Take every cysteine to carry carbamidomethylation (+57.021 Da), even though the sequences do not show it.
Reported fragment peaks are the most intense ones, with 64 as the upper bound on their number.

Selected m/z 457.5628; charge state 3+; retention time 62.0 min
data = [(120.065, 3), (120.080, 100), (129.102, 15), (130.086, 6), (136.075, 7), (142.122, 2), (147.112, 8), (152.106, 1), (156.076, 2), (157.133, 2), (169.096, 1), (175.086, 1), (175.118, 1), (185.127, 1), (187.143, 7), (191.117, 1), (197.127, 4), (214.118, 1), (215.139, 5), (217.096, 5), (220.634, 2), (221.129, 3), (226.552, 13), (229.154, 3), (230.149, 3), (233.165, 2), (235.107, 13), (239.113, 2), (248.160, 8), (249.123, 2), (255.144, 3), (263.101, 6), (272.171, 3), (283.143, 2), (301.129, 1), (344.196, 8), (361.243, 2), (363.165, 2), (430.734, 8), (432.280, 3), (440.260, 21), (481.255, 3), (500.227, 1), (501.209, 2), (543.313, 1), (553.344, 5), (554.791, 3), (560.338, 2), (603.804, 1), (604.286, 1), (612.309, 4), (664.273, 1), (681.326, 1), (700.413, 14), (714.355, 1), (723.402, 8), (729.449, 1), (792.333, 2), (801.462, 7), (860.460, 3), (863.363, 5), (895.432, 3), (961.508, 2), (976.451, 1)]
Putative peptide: FDFTHYQALTK (0.99)
Modified residues: none | Chemical formula: C65H91N15O18 | Mass error: -0.1 ppm | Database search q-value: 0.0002 | Source protein: Alanine--tRNA ligase (alaS, A0AAE5XBR6) | Position in protein: 590-600 | Stretches of unproven order: none
Fragment annotation: F immonium 120.080; y1-18 129.102; y1-17 130.086; Y immonium 136.075; y1 147.112; internal AL-28 157.133; internal AL 185.127; internal FT-28 221.129; y2-18 230.149; a2 235.107; internal TH 239.113; y2 248.160; internal FT 249.123; b2 263.101; internal HY 301.129; y3 361.243; internal YQA 363.165; y7^2 430.734; y4 432.280; y8^2 481.255; internal HYQA 500.227; internal DFTH 501.209; y5-17 543.313; y9^2 554.791; y5 560.338; y10^2 612.309; y6 723.402; y7 860.460; y8 961.508
Probably co-isolated: ITFLPAPR, 2+, precursor 457.78. Ions: y1 175.118; b2 215.139; y2 272.171; y4 440.260; y5 553.344; y6 700.413; y7 801.462

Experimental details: Source species: Fervidobacterium changbaicum. Digest: trypsin. Recorded on Orbitrap Exploris 480.